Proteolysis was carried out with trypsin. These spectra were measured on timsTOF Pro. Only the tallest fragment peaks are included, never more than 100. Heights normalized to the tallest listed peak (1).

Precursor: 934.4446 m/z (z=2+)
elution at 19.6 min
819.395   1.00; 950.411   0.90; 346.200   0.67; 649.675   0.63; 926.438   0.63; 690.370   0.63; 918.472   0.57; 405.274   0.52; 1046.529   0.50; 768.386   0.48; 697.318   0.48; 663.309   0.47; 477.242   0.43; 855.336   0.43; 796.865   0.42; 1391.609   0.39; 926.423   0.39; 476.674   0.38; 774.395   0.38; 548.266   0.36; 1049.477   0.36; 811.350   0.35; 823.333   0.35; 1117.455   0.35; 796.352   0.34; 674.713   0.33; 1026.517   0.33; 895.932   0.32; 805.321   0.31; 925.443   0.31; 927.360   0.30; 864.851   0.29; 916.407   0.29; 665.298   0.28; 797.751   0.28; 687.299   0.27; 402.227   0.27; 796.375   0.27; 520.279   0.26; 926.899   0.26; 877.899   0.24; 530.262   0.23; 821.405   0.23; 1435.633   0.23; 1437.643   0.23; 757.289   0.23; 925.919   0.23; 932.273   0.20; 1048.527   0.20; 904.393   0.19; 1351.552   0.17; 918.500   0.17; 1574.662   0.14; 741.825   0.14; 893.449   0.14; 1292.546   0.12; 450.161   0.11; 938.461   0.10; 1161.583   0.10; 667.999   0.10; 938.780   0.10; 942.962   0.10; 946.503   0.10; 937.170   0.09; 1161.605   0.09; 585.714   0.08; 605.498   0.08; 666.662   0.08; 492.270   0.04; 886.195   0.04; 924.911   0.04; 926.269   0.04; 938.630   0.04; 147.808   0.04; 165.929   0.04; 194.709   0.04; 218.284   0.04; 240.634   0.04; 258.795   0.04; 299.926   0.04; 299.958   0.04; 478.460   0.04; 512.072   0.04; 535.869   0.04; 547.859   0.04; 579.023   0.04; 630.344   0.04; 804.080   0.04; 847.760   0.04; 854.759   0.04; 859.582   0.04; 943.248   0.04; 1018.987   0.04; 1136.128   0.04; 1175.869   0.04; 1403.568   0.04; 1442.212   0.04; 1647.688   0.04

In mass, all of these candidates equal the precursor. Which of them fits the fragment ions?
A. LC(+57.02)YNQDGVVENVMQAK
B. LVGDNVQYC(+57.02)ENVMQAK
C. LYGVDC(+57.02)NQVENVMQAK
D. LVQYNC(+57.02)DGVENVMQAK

Final answer: C, LYGVDC(+57.02)NQVENVMQAK. A count of matched b and y ions gives 9 for A, 7 for B, 13 for C and 9 for D.

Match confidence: 0.90
Assignments:
ion	m/z
y4	477.242
y6 +NV	690.370
y7 +E	819.395
y8 +V	918.472
y9 +Q	1046.529
y12 +DC(+57.02)N	1435.633
y14(2+) +GV	796.375
y15(2+) +Y	877.899
b5	548.266
b8 +C(+57.02)NQ	950.411
b9 +V	1049.477
b11 +EN	1292.546
b12 +V	1391.609
y14-17	1574.662
b5-18	530.262
b7-17	805.321
a5	520.279
precursor-18(2+)	925.443
precursor-17(2+)	925.919
precursor-17(2+) 13C	926.423